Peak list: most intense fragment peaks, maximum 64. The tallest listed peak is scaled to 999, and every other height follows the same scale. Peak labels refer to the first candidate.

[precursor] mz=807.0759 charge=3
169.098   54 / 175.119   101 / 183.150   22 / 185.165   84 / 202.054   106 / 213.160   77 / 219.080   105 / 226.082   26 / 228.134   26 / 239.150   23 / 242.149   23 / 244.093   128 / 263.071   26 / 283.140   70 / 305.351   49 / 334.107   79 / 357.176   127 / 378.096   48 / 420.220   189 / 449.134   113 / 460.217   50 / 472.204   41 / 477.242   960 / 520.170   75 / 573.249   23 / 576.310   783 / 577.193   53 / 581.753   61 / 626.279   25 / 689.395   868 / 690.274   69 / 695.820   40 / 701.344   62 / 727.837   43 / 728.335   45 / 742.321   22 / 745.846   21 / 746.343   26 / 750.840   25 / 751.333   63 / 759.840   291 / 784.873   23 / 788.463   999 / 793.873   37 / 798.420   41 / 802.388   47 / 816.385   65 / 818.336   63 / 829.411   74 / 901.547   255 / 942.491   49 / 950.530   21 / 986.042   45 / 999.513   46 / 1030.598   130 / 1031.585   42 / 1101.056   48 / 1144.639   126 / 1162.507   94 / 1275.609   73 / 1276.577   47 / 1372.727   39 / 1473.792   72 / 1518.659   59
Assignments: 175.12 = y1, 420.22 = y4, 477.24 = y5, 576.31 = y6, 689.40 = y7, 788.46 = y8, 901.55 = y9, 1030.60 = y10, 1473.79 = y14, 950.53 = y18++, 986.04 = y19++, 219.08 = b2, 334.11 = b3, 449.13 = b4, 520.17 = b5, 577.19 = b6, 690.27 = b7, 818.34 = b8, 759.84 = b14++, 816.39 = b15++, 460.22 = y5-NH3, 626.28 = b7-CH4SO, 750.84 = b14-H2O++, 751.33 = b14-NH3++, 185.17 = IV-CO internal, 213.16 = IV internal, 242.15 = LQ internal, 244.09 = DAG internal, 263.07 = M[Oxidation]D internal, 357.18 = QID internal, 378.10 = M[Oxidation]DD internal
Hits:
* AM[Oxidation]DDAGLQKSQIDEIVLVGGSTR: 99%
Mods: oxidation on M2; Formula: C100H171N29O38S; Calculated monoisotopic mass: 2418.2061 Da; Precursor error: -0.1 ppm; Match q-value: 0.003; Observed mass: 2418.206 Da; Residues the ladder does not order: A1-M2, S10-D13, G20-T22

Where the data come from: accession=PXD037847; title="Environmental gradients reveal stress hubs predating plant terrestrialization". Recorded for this sample: organism: Mesotaenium endlicherianum; medium: Woods Hole medium; time: 23 days growth; setting: 22 °C, 70-80 µmol photons m-2 s-1. Proteolysis was carried out with trypsin. Measured on Q Exactive HF (HCD).